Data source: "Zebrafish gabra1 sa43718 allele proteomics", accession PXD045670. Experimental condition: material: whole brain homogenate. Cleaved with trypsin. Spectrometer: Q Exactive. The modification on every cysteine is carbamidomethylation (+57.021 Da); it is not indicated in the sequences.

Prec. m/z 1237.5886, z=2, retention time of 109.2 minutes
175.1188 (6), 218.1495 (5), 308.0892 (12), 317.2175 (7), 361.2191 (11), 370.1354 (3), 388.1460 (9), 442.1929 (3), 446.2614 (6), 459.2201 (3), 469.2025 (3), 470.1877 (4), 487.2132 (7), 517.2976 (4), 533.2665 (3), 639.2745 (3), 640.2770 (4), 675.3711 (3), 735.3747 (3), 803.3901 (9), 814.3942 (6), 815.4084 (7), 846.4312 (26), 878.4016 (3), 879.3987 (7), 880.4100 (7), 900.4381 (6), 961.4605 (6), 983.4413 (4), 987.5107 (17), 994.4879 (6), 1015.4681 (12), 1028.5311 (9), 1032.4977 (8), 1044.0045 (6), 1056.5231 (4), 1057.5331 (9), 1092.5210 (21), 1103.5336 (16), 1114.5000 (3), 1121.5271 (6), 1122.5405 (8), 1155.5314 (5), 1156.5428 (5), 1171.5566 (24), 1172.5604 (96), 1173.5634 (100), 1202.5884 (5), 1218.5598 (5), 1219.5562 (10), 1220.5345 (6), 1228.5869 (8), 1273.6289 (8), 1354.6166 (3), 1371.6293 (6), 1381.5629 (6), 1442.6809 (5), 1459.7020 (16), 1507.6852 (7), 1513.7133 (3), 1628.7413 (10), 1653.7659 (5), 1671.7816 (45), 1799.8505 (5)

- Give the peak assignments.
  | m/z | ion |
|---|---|
| 218.15 | y2 |
| 317.22 | y3 |
| 446.26 | y4 |
| 517.30 | y5 |
| 675.37 | y7 |
| 846.43 | y9 |
| 961.46 | y10 |
| 1032.50 | y11 |
| 1103.53 | y12 |
| 1202.59 | y13 |
| 1273.63 | y14 |
| 1459.70 | y16 |
| 1671.78 | y18 |
| 994.49 | y21 2+ |
| 1044.00 | y22 2+ |
| 388.15 | b4 |
| 487.21 | b5 |
| 803.39 | b8 |
| 900.44 | b9 |
| 1015.47 | b10 |
| 1371.63 | b14 |
| 1442.68 | b15 |
| 1513.71 | b16 |
| 1628.74 | b17 |
| 1653.77 | y18-H2O |
| 1092.52 | y23-H2O 2+ |
| 1121.53 | y24-NH3 2+ |
| 370.14 | b4-H2O |
| 469.20 | b5-H2O |
| 470.19 | b5-NH3 |
| 1354.62 | b14-NH3 |
| 1155.53 | b25-H2O 2+ |
| 459.22 | a5 |
| 1228.59 | precursor-H2O 2+ |

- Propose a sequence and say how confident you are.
  1. TNGDVSTKPDGEAVAADGNGTAEVAK (prob. 0.99)

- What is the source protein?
  MARCKS-related protein 1-A (marcksl1a, Q6PD99), residues 31 to 56.

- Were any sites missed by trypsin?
  Zero.